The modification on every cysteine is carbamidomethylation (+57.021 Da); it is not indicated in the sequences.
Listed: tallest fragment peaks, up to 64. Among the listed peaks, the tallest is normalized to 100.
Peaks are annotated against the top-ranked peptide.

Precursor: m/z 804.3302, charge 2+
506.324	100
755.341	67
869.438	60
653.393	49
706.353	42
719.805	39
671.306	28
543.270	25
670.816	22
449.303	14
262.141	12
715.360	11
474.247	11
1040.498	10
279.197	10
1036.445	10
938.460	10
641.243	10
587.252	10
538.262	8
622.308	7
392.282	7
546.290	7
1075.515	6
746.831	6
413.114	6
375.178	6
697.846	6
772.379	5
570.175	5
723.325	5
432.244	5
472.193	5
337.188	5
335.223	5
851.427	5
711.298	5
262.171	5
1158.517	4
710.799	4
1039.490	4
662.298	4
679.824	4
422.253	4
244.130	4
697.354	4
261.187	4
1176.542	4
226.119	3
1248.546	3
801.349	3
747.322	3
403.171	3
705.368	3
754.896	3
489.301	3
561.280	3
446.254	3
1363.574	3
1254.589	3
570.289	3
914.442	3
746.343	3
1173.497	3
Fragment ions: 755.34 prec-H3PO4++, 869.44 y8, 262.14 y2, 474.25 b5-H3PO4, 1036.45 y9, 938.46 y9-H3PO4, 641.24 b6-H3PO4, 587.25 y10++, 538.26 y10-H3PO4++, 622.31 y12-H3PO4++, 546.29 y5, 1075.52 y10-H3PO4, 772.38 y7, 432.24 y4, 337.19 b4-H3PO4, 851.43 y8-H2O, 662.30 y12-H2O++, 244.13 y2-H2O, 1248.55 b12-H3PO4, 1363.57 b13-H3PO4, 1173.50 y10
Peptide candidates:
  VS[Phospho]PAHS[Phospho]PPENGLDK (confidence 99%)
Modifications: phosphorylation on S2 and phosphorylation on S6
Formula: C62H100N18O28P2
Mass error: +1.8 ppm
Share of listed intensity explained: 35%
Bonds covered: 7 of 13
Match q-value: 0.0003
Protein: Transducin-like enhancer protein 3 (TLE3, Q04726)
Position in protein: 262-275
Taxon: Homo sapiens
Observed mass: 1606.646 Da

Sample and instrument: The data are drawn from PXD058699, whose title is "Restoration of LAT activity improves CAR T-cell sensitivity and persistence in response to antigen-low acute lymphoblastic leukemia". The biological material was derived from Homo sapiens. Experimental condition: strain: Jurkat (CD22BBz CAR clone) co-incubated with NALM6; material: cells; time: 15 min co-incubation; extract: phosphopeptides (TiO2 and Fe-NTA enrichment); fraction: high pH fraction 6. Protein cleavage by trypsin. Data were collected with HCD fragmentation on Q Exactive HF-X.